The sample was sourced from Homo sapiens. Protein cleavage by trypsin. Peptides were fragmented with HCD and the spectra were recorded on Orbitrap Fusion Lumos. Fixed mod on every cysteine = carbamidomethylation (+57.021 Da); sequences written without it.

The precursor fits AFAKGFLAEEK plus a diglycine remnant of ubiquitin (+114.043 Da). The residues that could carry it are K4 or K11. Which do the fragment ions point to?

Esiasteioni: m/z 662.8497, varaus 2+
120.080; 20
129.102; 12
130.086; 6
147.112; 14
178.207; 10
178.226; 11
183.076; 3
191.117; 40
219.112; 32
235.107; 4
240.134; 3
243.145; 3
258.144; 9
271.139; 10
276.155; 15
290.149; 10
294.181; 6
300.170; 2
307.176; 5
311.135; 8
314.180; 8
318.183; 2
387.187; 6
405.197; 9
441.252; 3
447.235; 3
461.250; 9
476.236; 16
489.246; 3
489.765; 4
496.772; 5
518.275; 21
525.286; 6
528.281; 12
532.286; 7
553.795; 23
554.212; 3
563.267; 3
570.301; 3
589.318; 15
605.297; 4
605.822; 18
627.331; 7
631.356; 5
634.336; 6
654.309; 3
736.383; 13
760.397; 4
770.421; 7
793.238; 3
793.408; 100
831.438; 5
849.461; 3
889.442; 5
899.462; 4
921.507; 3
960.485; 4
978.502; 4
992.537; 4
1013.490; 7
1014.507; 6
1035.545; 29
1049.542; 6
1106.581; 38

With the modification at K4, the peptide reads AFAK[GG]GFLAEEK. Checked against y2+ at 276.155, y4+ at 476.236 and y7+ at 793.408: K4 fits, no fit for K11.

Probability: 0.99
Ion assignments:
793.408: y7+
191.117: a2+
1106.581: y9+
219.112: b2+
1035.545: y8+
553.795: y9++
518.275: y8++
120.080: F immonium
476.236: y4+
276.155: y2+
147.112: y1+
736.383: b6+
129.102: y1-H2O+
290.149: b3+
405.197: y3+
258.144: y2-H2O+
461.250: int(FAK[GG])
314.180: int(AK[GG])
627.331: y10++
532.286: b4+
387.187: y3-H2O+
130.086: y1-NH3+
1049.542: b9+
849.461: b7+
447.235: int(K[GG]GF)
318.183: int(GFL)